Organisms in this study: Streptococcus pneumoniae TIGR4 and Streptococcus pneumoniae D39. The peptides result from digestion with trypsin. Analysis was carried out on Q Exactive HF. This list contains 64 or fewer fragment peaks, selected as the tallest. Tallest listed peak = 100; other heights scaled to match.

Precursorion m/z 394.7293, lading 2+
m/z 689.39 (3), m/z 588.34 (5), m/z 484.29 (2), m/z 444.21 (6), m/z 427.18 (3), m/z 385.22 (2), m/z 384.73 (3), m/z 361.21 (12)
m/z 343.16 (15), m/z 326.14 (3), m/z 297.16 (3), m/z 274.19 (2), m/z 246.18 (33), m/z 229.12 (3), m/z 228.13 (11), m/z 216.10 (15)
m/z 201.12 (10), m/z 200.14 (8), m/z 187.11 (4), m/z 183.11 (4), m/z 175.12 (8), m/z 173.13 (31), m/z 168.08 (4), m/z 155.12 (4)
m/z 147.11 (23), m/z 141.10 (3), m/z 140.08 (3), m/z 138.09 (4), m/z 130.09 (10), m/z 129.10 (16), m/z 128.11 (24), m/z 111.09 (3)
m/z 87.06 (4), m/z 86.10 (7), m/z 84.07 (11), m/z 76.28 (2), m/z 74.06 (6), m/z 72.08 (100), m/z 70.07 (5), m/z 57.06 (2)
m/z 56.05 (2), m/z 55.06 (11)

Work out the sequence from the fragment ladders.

Precursor at m/z 394.7293 and 2+, hence neutral mass 787.444 Da.

Here is the y series, read from the C-terminus and starting from water plus a proton (19.018):
y1 147.11: +128.09 = K
y2 246.18: +99.07 = V
y3 361.21: +115.03 = D
y5 588.34: +227.13 = a gap that may be A + R, or L/I + N, or Q + V (this step gives no order)
y6 689.39: +101.05 = T
Remainder from the last y ion to MH+: 99.06 = V

What the steps support is VT<227.13>DVK; they leave the rest open.

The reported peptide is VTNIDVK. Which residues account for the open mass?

Gap 227.13 -> NI (227.127)
The whole peptide comes to 787.444 Da, against 787.444 measured.

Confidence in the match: secure, 98%
Assignments: Imm-V 72.08 | Imm-T 74.06 | Imm-L/I 86.10 | Imm-N 87.06 | y1-H2O 129.10 | y1 147.11 | a2 173.13 | b2-H2O 183.11 | b2 201.12 | TN internal 216.10 | y2 246.18 | b3-H2O 297.16 | NID internal 343.16 | y3 361.21 | TNID internal 444.21 | y5 588.34 | y6 689.39